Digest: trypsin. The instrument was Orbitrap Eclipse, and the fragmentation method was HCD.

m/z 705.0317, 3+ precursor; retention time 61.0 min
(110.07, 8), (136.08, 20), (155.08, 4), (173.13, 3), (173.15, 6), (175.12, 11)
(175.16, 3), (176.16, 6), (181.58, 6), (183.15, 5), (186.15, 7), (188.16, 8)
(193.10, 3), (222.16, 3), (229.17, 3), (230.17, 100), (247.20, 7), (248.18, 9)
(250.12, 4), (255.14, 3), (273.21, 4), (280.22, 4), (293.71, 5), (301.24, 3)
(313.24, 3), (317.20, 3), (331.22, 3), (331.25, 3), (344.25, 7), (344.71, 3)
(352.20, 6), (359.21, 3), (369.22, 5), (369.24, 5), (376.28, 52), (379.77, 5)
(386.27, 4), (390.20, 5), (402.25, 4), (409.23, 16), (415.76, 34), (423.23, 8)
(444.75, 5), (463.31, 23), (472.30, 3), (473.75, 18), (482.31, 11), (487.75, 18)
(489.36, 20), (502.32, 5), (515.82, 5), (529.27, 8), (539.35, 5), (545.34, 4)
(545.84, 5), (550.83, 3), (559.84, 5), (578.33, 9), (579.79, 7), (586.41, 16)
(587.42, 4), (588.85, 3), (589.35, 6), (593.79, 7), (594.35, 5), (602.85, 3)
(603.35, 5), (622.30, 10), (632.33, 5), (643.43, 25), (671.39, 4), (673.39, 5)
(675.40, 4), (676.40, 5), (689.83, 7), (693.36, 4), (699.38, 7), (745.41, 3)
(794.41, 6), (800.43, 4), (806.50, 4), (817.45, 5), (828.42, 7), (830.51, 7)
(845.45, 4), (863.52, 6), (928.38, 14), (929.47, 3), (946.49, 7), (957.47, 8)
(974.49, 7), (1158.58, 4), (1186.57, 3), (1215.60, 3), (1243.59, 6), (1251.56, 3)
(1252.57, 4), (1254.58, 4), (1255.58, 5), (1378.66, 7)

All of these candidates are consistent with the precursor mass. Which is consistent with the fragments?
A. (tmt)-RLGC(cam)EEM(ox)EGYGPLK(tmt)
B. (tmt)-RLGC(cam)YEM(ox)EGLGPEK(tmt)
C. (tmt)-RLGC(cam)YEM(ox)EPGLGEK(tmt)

A fits best. b and y ion matches: 12 for A, 2 for B and 2 for C.

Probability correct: 99%
Fragment assignments: intact tag = 230.17; y1+ = 376.28; y4+ = 643.43; y2+ = 489.36; immonium Y = 136.08; b6++ = 487.75; y3+ = 586.41; b5++ = 423.23; b6-NH3+ = 957.47; b5-NH3+ = 828.42; b4-NH3+ = 699.38; b6+ = 974.49; a6+ = 946.49; b9-CH4SO+ = 1243.59; y6+ = 863.52; y3++ = 293.71; b3-NH3+ = 539.35; a5+ = 817.45; b1+ = 386.27; y5+ = 806.50; b5+ = 845.45; b8-CH4SO+ = 1186.57
Probable co-eluting peptide: (tmt)-K(tmt)QDLSSSLTDDSK(tmt) (3+), giving y2+ = 463.31; y3+ = 578.33; y4+ = 693.36; y5+ = 794.41; b3+ = 830.51